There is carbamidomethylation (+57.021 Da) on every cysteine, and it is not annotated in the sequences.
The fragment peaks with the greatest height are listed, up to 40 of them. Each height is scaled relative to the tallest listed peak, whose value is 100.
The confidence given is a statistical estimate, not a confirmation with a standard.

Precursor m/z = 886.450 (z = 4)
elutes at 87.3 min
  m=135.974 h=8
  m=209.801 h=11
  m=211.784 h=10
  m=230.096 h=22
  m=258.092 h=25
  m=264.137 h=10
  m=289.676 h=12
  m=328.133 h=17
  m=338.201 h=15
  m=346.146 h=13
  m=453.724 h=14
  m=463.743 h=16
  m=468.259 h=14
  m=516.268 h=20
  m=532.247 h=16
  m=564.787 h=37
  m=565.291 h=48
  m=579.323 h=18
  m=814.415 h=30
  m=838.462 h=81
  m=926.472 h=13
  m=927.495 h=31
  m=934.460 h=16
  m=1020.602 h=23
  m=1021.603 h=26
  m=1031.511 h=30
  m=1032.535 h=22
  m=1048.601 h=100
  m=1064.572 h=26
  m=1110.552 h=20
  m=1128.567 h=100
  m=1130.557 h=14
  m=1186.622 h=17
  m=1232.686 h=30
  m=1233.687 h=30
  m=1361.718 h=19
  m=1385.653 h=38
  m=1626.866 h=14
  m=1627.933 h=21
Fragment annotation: y8 (934.460) | y9 (1031.511) | y10 (1128.567) | y10 2+ (564.787) | y12 (1385.653) | b5 2+ (289.676) | b6 2+ (338.201) | b7 (838.462) | b8 2+ (468.259) | b9 (1048.601) | b11 (1232.686) | y10-CH4SO (1064.572) | y10-H2O (1110.552) | a9 (1020.602) | internal PC-CO (230.096) | internal PC (258.092) | internal PTM[Oxidation]-H2O (328.133) | internal PTM[Oxidation] (346.146) | internal PTM[Oxidation]VS (532.247) | y10 2+ M+1 (565.291) | a9 M+1 (1021.603) | b11 M+1 (1233.687)
Candidate peptides:
* RPQPVPYPLPSPPSLPTM[Oxidation]VSPCPPPEAM[Oxidation]IETK, 90%
Modifications: oxidation on M18 and oxidation on M28; Elemental formula: C159H252N38O47S3; Calculated monoisotopic mass: 3541.7659 Da; Bond coverage: 10 of 31; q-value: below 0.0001; Protein: Alveolin domain containing intermediate filament IMC14 (ALV9, A0A125YGR4); Residues whose order the peaks leave open: R1-V5, P10-S11, P12-S20, P21-C22, P25-K32

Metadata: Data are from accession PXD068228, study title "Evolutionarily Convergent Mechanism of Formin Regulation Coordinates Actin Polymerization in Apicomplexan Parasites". The biological source of the sample is Toxoplasma gondii ME49. Recorded for this sample: strain: ME49; extract: in-gel tryptic digest. The peptides come from proteins digested with trypsin. Instrument for these spectra: Orbitrap Eclipse.